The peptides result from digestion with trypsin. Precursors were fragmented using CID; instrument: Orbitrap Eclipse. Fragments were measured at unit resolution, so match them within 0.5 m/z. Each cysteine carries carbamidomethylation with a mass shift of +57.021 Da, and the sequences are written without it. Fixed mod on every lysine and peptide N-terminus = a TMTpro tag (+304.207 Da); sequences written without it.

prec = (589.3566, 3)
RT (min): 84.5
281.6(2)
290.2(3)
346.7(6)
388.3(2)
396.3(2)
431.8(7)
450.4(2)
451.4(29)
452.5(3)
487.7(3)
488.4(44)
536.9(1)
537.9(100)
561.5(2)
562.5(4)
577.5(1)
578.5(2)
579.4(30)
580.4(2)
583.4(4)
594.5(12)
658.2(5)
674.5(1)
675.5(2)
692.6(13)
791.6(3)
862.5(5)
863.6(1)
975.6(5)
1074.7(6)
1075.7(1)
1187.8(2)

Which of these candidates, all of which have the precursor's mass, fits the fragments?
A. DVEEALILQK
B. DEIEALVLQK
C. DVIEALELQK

Answer: B (DEIEALVLQK).

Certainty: confident, 99%
Ions assigned: b7 2+ = 537.9, y6 2+ or b6 2+ = 488.4, y2 = 579.4, y1 = 451.4, y3 = 692.6, b8 2+ = 594.5, b5 2+ = 431.8, y3 2+ = 346.7, b7 = 1074.7, b5 = 862.5, parent-H2O 3+ = 583.4, y2-NH3 = 562.5, y1 isotope = 452.5, y2 2+ = 290.2, y3-NH3 = 675.5, y2 isotope = 580.4, b8 = 1187.8, b5 isotope = 863.6, b7 isotope = 1075.7